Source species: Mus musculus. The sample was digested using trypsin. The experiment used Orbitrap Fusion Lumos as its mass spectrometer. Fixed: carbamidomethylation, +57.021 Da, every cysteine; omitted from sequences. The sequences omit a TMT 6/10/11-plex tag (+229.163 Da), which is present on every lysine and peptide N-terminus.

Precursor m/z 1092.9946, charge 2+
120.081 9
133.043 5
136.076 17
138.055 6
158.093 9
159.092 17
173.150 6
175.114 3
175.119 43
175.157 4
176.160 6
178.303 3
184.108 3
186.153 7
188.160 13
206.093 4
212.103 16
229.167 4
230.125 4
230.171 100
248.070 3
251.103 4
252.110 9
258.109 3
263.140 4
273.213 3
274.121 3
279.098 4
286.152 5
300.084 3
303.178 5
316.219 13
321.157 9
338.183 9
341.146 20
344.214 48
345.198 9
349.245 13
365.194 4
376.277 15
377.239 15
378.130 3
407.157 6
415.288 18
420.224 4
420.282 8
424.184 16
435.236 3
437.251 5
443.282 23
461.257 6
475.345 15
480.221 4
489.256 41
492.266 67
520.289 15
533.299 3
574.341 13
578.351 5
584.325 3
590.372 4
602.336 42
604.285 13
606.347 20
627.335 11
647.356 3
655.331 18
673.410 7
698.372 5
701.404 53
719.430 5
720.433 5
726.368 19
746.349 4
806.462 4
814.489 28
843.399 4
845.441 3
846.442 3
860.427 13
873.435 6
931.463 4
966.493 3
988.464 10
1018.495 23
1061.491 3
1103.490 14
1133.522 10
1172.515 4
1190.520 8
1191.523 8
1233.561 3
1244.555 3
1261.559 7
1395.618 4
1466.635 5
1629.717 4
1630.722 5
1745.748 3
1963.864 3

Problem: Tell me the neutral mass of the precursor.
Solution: The calculation (m/z − 1.00728) × 2 returns 2183.975 Da.

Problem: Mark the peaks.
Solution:
y1 +R	175.119
y2 +Y	338.183
y3 +V	437.251
b1 +F	377.239
b2 +D	492.266
b3 +Y	655.331
b4 +A	726.368
b5 +F	873.435
b6 +D	988.464
b7 +D	1103.490
b8 +S	1190.520
b9 +A	1261.559
y1-17	158.093
y2-17	321.157
y3-17	420.224
y4-64	520.289
y7-64	860.427
y8-64	931.463
y9-64	1018.495
y10-64	1133.522
y12-64	1395.618
y14-64	1629.717
b8-18	1172.515
a1	349.245
a3	627.335
a4	698.372
a5	845.441
a9	1233.561
int. PNE	341.146
int. FDD	378.130
imm F	120.081
imm Y	136.076
cleaved tag	230.171
a5 13C	846.442
b8 13C	1191.523
y14-64 13C	1630.722

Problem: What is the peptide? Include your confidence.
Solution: FDYAFDDSAPNEM(+15.99)VYR [99%]

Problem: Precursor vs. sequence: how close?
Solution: The theoretical value, m/z 1092.9909, yields a relative error of +3.4 ppm.

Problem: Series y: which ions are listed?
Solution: y1, y2 and y3.

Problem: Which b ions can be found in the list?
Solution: b1, b2, b3, b4, b5, b6, b7, b8 and b9.

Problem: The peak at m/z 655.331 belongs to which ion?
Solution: m/z 655.331 is due to b3, that is, the first 3 residues (FDY), charge 1+.